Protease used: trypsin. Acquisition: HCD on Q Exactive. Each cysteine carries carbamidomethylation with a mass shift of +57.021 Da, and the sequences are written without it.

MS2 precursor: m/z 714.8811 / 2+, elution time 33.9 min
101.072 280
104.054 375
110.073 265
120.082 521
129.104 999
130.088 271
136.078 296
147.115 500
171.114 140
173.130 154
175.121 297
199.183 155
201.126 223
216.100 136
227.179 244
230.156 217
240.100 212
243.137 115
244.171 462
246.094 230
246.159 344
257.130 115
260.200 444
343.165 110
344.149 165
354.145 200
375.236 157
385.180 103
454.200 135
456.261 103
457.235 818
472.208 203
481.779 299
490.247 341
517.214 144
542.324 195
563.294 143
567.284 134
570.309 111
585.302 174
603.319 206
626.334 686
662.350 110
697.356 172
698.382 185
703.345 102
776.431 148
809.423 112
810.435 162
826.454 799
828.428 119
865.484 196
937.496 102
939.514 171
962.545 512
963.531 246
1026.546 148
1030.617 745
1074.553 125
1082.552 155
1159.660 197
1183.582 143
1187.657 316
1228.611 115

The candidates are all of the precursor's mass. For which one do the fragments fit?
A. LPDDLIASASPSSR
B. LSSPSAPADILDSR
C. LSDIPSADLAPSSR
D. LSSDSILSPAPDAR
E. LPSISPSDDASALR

D - LSSDSILSPAPDAR.

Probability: 0.99
Explained peaks: y1 at 175.121, y2 at 246.159, y6 at 626.334, y8 at 826.454, y9 at 939.514, y10 at 1026.546, y12 at 1228.611, b2 at 201.126, b12 at 1183.582, y8-NH3 at 809.423, b4-H2O at 385.180, b5-H2O at 472.208, b6-H2O at 585.302, b7-H2O at 698.382, a2 at 173.130